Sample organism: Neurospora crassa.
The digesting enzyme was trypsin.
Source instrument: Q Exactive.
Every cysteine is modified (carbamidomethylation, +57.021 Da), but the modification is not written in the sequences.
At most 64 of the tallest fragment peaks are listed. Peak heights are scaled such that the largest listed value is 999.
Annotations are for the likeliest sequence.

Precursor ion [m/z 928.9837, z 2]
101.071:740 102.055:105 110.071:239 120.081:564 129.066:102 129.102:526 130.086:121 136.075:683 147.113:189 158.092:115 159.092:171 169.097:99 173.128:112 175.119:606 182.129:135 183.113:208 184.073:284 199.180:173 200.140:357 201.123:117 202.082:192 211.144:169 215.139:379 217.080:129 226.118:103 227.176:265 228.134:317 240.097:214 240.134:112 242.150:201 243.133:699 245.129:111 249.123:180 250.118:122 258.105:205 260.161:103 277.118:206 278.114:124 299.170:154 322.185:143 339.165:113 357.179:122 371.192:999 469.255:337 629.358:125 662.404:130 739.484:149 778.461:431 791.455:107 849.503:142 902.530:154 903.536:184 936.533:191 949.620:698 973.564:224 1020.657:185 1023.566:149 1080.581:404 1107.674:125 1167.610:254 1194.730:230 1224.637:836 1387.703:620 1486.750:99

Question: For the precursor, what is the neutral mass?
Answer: In daltons, 1855.953, from (m/z − 1.00728) × 2.

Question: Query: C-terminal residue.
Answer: R (arginine).

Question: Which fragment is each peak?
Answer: immonium Q at 101.071 | immonium E at 102.055 | immonium F at 120.081 | immonium Y at 136.075 | y1-NH3+ at 158.092 | internal AP at 169.097 | y1+ at 175.119 | internal GSG-H2O at 184.073 | internal QV-CO at 200.140 | internal GSG at 202.082 | internal PL at 211.144 | a2+ at 215.139 | internal QV at 228.134 | b2+ at 243.133 | y2+ at 322.185 | internal EQV-H2O at 339.165 | internal EQV at 357.179 | b3+ at 371.192 | y3+ at 469.255 | y6+ at 778.461 | y7+ at 849.503 | y8+ at 936.533 | y9+ at 1023.566 | y10+ at 1080.581 | y11+ at 1167.610 | y12+ at 1224.637 | y13+ at 1387.703 | y14+ at 1486.750

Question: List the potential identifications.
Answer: LEQVYGSGSSAPLVFFR (high)